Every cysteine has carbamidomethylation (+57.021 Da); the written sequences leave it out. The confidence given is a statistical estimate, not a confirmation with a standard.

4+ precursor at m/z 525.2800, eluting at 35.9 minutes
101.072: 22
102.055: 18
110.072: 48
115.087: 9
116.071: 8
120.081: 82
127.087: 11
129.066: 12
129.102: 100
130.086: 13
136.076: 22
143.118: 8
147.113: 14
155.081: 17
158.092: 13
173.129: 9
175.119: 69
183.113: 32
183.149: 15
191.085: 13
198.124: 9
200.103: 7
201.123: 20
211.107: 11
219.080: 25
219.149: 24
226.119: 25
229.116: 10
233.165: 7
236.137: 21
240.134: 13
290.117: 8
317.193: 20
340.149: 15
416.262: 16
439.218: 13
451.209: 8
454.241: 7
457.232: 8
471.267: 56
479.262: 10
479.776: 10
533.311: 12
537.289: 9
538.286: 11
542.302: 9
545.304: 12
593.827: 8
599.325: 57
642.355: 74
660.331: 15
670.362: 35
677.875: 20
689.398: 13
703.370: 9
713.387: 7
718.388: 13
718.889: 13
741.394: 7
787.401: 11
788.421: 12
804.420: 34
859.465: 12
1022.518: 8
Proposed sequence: AGQKLIDVNHYAKDEVAAR
Confidence: almost certain
Competing matches: none close
Modified residues: none; Error: -2.8 ppm; Matched intensity: 23%; Bond coverage: 9 of 18; Observed mass: 2097.091 Da; Residues whose order the peaks leave open: A1-G2, Q3-H10
Interpreted peaks: 101.072 is a2, 102.055 is E immonium, 110.072 is H immonium, 129.066 is b2, 136.076 is Y immonium, 158.092 is y1-NH3, 175.119 is y1, 317.193 is y3, 416.262 is y4, 545.304 is y5, 660.331 is y6, 788.421 is y7, 859.465 is y8, 1022.518 is y9

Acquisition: Source species: Homo sapiens. The sample: material: primary fibroblasts; treatment: untreated control; extract: nuclear protein fraction; method: LC-MS/MS Q Exactive, data-dependent, label-free. The digesting enzyme was trypsin. These are HCD spectra.